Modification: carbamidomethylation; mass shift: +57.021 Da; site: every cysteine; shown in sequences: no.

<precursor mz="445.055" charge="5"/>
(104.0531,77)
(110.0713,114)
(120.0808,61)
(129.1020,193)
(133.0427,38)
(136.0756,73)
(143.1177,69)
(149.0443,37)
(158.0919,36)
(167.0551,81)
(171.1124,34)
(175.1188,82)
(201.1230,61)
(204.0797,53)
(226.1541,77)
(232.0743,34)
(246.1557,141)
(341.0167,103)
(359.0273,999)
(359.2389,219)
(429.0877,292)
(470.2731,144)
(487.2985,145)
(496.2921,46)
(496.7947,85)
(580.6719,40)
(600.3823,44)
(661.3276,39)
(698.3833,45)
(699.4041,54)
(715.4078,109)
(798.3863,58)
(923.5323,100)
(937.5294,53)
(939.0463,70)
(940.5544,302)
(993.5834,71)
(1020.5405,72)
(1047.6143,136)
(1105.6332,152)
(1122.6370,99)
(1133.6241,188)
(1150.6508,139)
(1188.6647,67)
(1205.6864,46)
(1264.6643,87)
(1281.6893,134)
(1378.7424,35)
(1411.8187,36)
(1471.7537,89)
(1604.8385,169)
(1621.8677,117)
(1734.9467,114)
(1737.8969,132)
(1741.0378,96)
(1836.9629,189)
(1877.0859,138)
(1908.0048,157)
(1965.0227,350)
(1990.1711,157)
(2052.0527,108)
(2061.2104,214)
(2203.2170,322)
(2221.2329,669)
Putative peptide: CAIHAKRVTIMPKDIQLAR - firm, 99%
PTMs: only the fixed ones
Molecular formula: C96H169N31O25S2
Bonds covered: 12 of 18
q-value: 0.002
Neutral mass: 2220.239 Da
Residues the ladder does not order: H4-I10
Annotated peaks: [(175.1188, "y1+"), (246.1557, "y2+"), (359.2389, "y3+"), (487.2985, "y4+"), (600.3823, "y5+"), (715.4078, "y6+"), (940.5544, "y8+"), (1877.0859, "y16+"), (939.0463, "y16++"), (1990.1711, "y17+"), (2061.2104, "y18+"), (232.0743, "b2+"), (1150.6508, "b10+"), (1281.6893, "b11+"), (1378.7424, "b12+"), (1621.8677, "b14+"), (1734.9467, "b15+"), (158.0919, "y1-NH3+"), (470.2731, "y4-NH3+"), (698.3833, "y6-NH3+"), (923.5323, "y8-NH3+"), (1020.5405, "b9-NH3+"), (1133.6241, "b10-NH3+"), (1264.6643, "b11-NH3+"), (1604.8385, "b14-NH3+"), (133.0427, "a1+"), (204.0797, "a2+"), (2221.2329, "parent+"), (104.0531, "immonium M"), (110.0713, "immonium H")]

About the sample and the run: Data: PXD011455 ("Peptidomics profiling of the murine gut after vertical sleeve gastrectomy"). Sample source (organism): Mus musculus. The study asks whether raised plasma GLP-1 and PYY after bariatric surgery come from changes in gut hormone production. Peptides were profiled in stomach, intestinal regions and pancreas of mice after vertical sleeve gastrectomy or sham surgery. Sample conditions: extract: 80% acetonitrile supernatant, HLB solid phase extraction, reduced and alkylated peptides. Keep in mind that nobody digested this sample with a protease before measuring it. The spectra were recorded on Q Exactive.